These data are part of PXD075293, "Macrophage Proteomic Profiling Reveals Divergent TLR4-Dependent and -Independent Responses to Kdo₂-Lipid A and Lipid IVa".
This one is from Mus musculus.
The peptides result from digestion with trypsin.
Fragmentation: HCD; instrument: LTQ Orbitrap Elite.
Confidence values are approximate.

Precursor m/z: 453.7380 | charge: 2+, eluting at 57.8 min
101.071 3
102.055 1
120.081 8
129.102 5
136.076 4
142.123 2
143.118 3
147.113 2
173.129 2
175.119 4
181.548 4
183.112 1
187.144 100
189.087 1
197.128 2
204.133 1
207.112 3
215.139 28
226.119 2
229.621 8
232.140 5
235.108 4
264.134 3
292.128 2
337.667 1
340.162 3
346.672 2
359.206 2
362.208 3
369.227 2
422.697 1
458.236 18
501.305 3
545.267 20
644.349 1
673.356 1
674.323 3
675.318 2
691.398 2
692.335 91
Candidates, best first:
- TIFSPEGR | confident, 98%
Calculated mass: 905.4607 Da
Precursor mass error: +0.8 ppm
Share of listed intensity explained: 86%
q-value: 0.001
Observed mass: 905.461 Da
Marked peaks: 175.12 [y1]; 232.14 [y2]; 458.24 [y4]; 229.62 [y4++]; 545.27 [y5]; 692.34 [y6]; 346.67 [y6++]; 215.14 [b2]; 362.21 [b3]; 264.13 [y5-H2O++]; 674.32 [y6-H2O]; 337.67 [y6-H2O++]; 197.13 [b2-H2O]; 187.14 [a2]; 207.11 [int FS-CO]; 235.11 [int FS]; 102.06 [immonium E]; 120.08 [immonium F]